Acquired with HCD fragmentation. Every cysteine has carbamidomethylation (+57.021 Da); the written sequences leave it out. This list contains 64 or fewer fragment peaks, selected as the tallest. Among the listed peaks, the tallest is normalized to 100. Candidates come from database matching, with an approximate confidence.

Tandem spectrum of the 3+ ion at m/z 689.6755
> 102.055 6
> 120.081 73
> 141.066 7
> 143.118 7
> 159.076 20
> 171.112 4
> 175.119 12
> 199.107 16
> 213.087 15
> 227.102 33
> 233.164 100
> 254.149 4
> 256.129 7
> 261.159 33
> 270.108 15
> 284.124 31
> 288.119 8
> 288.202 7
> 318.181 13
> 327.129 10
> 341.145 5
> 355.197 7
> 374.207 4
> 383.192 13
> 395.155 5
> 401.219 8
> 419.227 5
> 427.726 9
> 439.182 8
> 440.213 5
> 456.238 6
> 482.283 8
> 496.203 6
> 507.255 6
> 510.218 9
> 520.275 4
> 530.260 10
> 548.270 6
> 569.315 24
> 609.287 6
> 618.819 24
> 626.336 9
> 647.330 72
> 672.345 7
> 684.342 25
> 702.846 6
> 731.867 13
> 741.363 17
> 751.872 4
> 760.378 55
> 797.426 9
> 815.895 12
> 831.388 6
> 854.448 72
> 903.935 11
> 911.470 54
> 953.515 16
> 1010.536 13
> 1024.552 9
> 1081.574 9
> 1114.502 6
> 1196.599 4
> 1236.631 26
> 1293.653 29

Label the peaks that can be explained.
* 482.283 = y4
* 626.336 = y6
* 741.363 = y7
* 854.448 = y8
* 427.726 = y8++
* 911.470 = y9
* 456.238 = y9++
* 1010.536 = y10
* 1081.574 = y11
* 1196.599 = y12
* 1293.653 = y13
* 647.330 = y13++
* 760.378 = y15++
* 903.935 = y18++
* 261.159 = b2
* 318.181 = b3
* 419.227 = b4
* 548.270 = b5
* 702.846 = y14-H2O++
* 815.895 = y16-H2O++
* 401.219 = b4-H2O
* 530.260 = b5-H2O
* 233.164 = a2
* 520.275 = a5
* 141.066 = int. GT-H2O
* 143.118 = int. LG-CO
* 159.076 = int. GT
* 171.112 = int. LG
* 199.107 = int. EP-CO
* 213.087 = int. PD
* 227.102 = int. EP
* 270.108 = int. GTE-H2O
* 284.124 = int. PDA
* 288.119 = int. GTE
* 383.192 = int. PDAV
* 439.182 = int. PEPD
* 440.213 = int. PDAVG
* 510.218 = int. PEPDA
* 609.287 = int. PEPDAV
* 102.055 = immonium E
* 120.081 = immonium F

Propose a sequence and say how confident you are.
{"FLGTEPEPDAVGLDSGHIRG": 0.98}

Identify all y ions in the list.
y4, y6, y7, y8, y9, y10, y11, y12, y13, y15 and y18.

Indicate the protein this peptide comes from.
Thiosulfate sulfurtransferase (TST, Q16762), residues 188 to 207.

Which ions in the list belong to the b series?
b2, b3, b4 and b5.

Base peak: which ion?
m/z: 233.164 | Ion: a2 | Description: the first 2 residues (FL), charge 1+, minus CO